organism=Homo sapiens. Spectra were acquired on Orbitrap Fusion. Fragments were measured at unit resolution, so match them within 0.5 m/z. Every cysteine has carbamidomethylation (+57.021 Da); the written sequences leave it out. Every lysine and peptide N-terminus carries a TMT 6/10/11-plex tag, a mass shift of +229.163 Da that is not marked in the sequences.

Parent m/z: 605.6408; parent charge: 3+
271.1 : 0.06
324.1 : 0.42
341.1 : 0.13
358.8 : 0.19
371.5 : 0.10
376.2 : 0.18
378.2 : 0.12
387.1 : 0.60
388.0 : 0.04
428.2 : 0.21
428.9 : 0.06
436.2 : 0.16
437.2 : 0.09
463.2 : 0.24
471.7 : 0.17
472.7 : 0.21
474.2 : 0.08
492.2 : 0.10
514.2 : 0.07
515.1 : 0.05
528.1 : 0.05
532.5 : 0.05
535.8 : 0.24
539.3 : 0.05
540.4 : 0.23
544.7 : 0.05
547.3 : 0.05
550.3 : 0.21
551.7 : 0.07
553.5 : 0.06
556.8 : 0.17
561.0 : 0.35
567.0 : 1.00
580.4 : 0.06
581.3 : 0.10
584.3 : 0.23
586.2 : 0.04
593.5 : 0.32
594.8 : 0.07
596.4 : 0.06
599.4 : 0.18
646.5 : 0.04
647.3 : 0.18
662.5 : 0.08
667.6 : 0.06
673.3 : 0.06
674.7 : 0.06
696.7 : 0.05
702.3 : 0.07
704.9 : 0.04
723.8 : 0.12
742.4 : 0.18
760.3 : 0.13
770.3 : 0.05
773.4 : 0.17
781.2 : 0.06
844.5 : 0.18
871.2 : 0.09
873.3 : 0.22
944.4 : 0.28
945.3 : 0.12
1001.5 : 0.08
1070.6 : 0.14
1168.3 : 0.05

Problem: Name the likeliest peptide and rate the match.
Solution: EWQSLAGS[Phospho]PSSK
Est. probability: 99%

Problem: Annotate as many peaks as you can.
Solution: 376.2 [y1] | 463.2 [y2] | 550.3 [y3] | 647.3 [y4] | 324.1 [y4 2+] | 871.2 [y6] | 436.2 [y6 2+] | 471.7 [y7 2+] | 673.3 [b3] | 760.3 [b4] | 873.3 [b5] | 944.4 [b6] | 472.7 [b6 2+] | 1001.5 [b7] | 1168.3 [b8] | 358.8 [y5-H3PO4 2+] | 773.4 [y6-H3PO4] | 387.1 [y6-H3PO4 2+] | 844.5 [y7-H3PO4] | 742.4 [b4-H2O] | 492.2 [b7-H2O 2+] | 1070.6 [b8-H3PO4] | 535.8 [b8-H3PO4 2+] | 584.3 [b9-H3PO4 2+] | 945.3 [b6 isotope]

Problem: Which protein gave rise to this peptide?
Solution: Peroxisomal bifunctional enzyme (EHHADH, Q08426), residues 711 to 722.

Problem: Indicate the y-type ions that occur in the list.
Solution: y1, y2, y3, y4, y6 and y7.

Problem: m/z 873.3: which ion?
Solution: m/z 873.3 = b5; the first 5 residues (EWQSL), charge 1+.

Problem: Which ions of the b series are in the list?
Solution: b3, b4, b5, b6, b7 and b8.